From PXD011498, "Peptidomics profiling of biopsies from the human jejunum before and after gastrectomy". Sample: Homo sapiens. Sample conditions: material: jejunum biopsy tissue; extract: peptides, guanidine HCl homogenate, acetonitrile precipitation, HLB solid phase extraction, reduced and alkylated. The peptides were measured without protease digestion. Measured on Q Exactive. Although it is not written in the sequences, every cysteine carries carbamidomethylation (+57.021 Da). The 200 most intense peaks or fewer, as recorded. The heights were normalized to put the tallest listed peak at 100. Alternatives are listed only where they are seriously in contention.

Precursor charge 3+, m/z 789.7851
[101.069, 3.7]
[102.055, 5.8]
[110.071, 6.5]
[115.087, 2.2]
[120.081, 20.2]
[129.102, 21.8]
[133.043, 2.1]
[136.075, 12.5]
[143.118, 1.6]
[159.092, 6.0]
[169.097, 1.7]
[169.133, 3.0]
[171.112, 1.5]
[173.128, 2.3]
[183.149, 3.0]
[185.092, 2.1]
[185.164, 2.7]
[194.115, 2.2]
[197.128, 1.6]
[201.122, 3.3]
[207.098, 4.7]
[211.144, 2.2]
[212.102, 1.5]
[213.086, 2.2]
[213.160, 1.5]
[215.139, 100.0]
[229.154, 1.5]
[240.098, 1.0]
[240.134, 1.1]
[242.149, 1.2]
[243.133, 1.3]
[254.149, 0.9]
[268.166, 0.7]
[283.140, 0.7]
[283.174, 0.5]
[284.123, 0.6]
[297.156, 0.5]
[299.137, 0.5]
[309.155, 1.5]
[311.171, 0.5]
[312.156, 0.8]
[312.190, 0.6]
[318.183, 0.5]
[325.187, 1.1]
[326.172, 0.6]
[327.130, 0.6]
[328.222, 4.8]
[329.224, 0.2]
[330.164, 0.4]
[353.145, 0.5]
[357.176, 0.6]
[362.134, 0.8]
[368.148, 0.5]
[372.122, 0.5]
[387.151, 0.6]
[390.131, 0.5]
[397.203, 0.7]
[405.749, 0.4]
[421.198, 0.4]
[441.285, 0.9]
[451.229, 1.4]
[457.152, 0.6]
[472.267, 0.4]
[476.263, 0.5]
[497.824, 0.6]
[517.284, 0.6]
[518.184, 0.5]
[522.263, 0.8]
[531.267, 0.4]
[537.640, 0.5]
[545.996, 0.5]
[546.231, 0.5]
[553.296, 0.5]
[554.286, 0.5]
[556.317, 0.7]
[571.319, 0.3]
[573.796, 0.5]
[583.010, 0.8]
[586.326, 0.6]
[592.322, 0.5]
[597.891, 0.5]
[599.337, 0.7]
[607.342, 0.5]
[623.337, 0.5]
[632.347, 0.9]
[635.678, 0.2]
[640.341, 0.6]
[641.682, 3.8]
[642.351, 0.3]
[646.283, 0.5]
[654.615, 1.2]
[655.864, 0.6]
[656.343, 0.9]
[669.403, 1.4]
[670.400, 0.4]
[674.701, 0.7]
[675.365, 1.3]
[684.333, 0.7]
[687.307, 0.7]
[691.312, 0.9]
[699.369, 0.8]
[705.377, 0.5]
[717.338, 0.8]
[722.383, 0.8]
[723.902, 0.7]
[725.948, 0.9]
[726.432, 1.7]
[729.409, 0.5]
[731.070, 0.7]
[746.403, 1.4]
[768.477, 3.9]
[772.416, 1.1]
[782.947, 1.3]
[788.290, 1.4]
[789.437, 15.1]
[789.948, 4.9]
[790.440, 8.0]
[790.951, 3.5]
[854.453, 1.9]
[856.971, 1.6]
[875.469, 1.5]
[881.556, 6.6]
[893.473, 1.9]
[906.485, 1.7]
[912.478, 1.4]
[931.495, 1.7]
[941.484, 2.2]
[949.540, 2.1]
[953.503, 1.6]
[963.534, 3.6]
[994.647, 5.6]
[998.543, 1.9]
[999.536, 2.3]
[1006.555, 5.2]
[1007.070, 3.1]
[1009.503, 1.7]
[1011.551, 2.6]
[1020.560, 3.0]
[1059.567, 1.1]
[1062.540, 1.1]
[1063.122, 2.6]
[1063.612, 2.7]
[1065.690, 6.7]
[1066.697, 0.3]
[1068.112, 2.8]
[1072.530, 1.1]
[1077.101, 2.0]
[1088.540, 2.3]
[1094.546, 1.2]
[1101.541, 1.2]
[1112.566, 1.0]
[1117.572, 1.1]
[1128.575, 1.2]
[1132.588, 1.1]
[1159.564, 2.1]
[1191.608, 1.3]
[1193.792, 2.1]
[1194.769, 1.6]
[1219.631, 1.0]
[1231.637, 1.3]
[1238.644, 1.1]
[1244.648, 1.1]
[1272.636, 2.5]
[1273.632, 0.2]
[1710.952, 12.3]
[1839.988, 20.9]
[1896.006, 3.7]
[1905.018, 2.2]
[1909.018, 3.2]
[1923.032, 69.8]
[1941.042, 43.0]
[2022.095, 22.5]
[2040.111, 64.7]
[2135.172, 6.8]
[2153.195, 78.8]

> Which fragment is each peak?
215.14 y2 +PV; 328.22 y3 +I; 556.32 b5; 669.40 b6 +L; 768.48 b7 +V; 881.56 b8 +I; 441.29 b8++; 994.65 b9 +L; 497.82 b9++; 1710.95 b16; 1839.99 b17 +E; 1941.04 b18 +T; 2040.11 b19 +V; 1020.56 b19++; 2153.20 b20 +I; 1077.10 b20++; 197.13 y2-H2O; 311.17 b3-H2O; 312.16 b3-NH3; 1923.03 b18-H2O; 2022.10 b19-H2O; 1011.55 b19-H2O++; 2135.17 b20-H2O; 173.13 int TV-CO; 183.15 int IP-CO; 185.16 int LV-CO; 201.12 int TV; 211.14 int IP; 213.16 int LV; 330.16 int ETV; 362.13 int MET; 372.12 int EEM-H2O; 387.15 int GAEE; 390.13 int EEM; 102.06 immonium E; 329.22 y3 M+1; 670.40 b6 M+1

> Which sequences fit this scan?
  (ac)-ASKRALVILAKGAEEMETVIPV (99%)